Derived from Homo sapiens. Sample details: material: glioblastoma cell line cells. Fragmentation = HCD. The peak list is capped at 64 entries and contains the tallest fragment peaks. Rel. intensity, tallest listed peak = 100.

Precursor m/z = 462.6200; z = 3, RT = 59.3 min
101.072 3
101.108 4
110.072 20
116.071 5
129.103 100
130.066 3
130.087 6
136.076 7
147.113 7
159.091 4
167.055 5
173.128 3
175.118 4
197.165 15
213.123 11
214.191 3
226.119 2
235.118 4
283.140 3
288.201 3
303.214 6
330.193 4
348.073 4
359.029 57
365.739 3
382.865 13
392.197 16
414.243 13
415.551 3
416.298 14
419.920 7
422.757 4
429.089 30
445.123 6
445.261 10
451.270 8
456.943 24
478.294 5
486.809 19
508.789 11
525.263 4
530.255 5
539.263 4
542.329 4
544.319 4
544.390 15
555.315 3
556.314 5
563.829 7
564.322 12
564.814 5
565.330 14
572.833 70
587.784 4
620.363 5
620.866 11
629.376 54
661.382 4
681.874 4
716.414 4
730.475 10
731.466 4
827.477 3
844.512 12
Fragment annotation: 101.11 is a1; 129.10 is y1-H2O; 130.09 is y1-NH3; 147.11 is y1; 159.09 is imm. W; 214.19 is a2; 303.21 is y2; 365.74 is y5^2+; 416.30 is y3; 419.92 is y10^3+; 422.76 is y6^2+; 456.94 is precursor-NH3^3+; 478.29 is y7-NH3^2+; 486.81 is y7^2+; 542.33 is b5; 544.32 is y8^2+; 544.39 is y4; 563.83 is y9-H2O^2+; 564.32 is y9-NH3^2+; 572.83 is y9^2+; 620.36 is b10^2+; 620.87 is y10-NH3^2+; 629.38 is y10^2+; 730.48 is y5; 827.48 is y6-NH3; 844.51 is y6
Top hit: KIGDKNWKIRK
Confidence in the match: 0.99
Alternative assignments: none found
Modified residues: none | Chemical formula: C63H108N20O15 | Precursor error: +5.7 ppm | Matched intensity: 56% | Taxon: Homo sapiens